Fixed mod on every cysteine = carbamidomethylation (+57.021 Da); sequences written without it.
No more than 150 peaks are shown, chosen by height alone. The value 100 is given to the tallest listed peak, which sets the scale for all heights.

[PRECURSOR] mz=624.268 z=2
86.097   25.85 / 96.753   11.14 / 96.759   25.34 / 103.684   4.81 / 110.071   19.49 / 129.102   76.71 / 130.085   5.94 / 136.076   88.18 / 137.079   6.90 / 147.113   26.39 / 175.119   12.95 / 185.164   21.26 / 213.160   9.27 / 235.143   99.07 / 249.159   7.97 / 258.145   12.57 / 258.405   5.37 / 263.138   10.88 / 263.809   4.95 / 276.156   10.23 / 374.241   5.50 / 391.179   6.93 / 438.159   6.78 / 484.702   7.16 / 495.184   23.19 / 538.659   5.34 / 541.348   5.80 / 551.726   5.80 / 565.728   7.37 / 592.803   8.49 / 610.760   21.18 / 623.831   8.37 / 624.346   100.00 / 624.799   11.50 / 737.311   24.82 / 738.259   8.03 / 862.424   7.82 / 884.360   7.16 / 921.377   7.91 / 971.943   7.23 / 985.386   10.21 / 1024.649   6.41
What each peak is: {"147.113": "y1 +K", "276.156": "y2 +E", "391.179": "y3 +D", "737.311": "y6 +SCV", "884.360": "y7 +M(ox)", "985.386": "y8 +T", "263.138": "b2 +VY", "129.102": "y1-H2O", "130.085": "y1-NH3", "258.145": "y2-H2O", "565.728": "y9-H2O 2+", "235.143": "a2", "136.076": "imm. Y", "137.079": "imm. Y isotope"}
Putative IDs:
- VYTM(ox)SCVDEK, probability 0.99
Mods: oxidation on M4; Formula: C51H82N12O20S2; Monoisotopic mass: 1246.5210 Da; Explained intensity: 50%; Backbone bonds with an ion: 6 of 9; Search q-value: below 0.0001; Protein: Mitotic checkpoint protein BUB3 (TRIADDRAFT_53336, B3RNY4); Residues: 141-150; Stretches of unproven order: V1-Y2, S5-V7

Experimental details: The analysed material came from Trichoplax sp. H2. Recorded for this sample: material: whole animals. Digestion enzyme: trypsin. These are HCD spectra acquired on Q Exactive.